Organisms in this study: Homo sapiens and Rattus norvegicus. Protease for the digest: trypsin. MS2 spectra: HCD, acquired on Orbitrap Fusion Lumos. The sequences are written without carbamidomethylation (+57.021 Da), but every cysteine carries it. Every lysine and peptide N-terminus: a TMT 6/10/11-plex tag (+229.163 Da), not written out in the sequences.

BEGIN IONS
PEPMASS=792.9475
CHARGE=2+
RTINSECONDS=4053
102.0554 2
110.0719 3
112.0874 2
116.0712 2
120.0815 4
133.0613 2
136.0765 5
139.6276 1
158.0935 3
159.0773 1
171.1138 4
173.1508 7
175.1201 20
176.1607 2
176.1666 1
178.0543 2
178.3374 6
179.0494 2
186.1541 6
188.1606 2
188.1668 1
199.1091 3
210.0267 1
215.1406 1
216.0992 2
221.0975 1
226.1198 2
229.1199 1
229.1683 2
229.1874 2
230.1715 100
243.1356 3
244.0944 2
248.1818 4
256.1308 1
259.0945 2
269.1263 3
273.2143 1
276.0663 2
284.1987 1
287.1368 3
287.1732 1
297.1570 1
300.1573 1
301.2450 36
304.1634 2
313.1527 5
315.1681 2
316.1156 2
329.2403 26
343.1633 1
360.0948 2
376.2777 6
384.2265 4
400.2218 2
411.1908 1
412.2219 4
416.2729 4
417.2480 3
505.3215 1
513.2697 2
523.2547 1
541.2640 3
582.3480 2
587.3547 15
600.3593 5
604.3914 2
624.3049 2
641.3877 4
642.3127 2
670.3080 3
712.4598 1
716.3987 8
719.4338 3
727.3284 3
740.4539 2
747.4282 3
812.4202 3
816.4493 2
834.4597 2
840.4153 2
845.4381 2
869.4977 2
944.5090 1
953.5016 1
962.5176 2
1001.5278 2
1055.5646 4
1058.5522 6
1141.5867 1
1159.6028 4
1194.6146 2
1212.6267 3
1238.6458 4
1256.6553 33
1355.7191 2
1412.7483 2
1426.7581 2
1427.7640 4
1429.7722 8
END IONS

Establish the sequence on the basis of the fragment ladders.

Precursor record: m/z 792.9475 | charge 2+ | neutral mass 1583.880 Da.

The y ladder begins at 19.018 (water plus a proton) and is read from the C-terminus:
y1 175.1201: +156.1023 = R
y2 304.1634: +129.0433 = E
y3 417.2480: +113.0846 = L/I
y5 587.3547: +170.1067 = a gap that fits A + V, or G + L/I (order open)
y6 716.3987: +129.0440 = E
y7 845.4381: +129.0394 = E
y8 944.5090: +99.0709 = V
y9 1001.5278: +57.0188 = G
y10 1058.5522: +57.0244 = G
y11 1159.6028: +101.0506 = T
y12 1256.6553: +97.0525 = P
MH+ - last y ion: 328.23 = V with the terminal +229.16

The b-ion series, read from the N-terminus, with a start of 1.007 (one proton):
b1 329.2403: +328.2330 = V with the terminal +229.16
b? 641.3877: +312.1474 = residues left unassigned
b? 740.4539: +99.0662 = V
b? 869.4977: +129.0438 = E
b? 1055.5646: +186.0669 = a gap that fits W, or A + D, or E + G (order open)

From b 1055.5646, y 587.3547 and the neutral mass: 57.02 = G
From b 1055.5646, y 417.2480 and the neutral mass: 113.08 = L/I

Spectrum assigned to VPTGGVEEGLLER (calc. 1583.872 Da). The steps do not tell L from I, so the letters chosen there are not shown by the ladders.

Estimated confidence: fairly confident, 90%
What each peak is: 102.0554 imm(E) | 112.0874 imm(R-NH3) | 158.0935 y1-NH3 | 175.1201 y1 | 216.0992 int TGG | 230.1715 whole tag | 256.1308 int PTG | 284.1987 int GLL | 287.1368 y2-NH3 | 300.1573 int EGL | 301.2450 a1 | 304.1634 y2 | 313.1527 int PTGG | 315.1681 int TGGV | 316.1156 int EEG | 329.2403 b1 | 343.1633 int GGVE | 400.2218 y3-NH3 | 412.2219 int PTGGV | 417.2480 y3 | 541.2640 int PTGGVE | 587.3547 y5 | 641.3877 b5 | 712.4598 a6 | 716.3987 y6 | 740.4539 b6 | 845.4381 y7 | 869.4977 b7 | 944.5090 y8 | 1001.5278 y9 | 1055.5646 b9 | 1058.5522 y10 | 1141.5867 y11-H2O | 1159.6028 y11 | 1238.6458 y12-H2O | 1256.6553 y12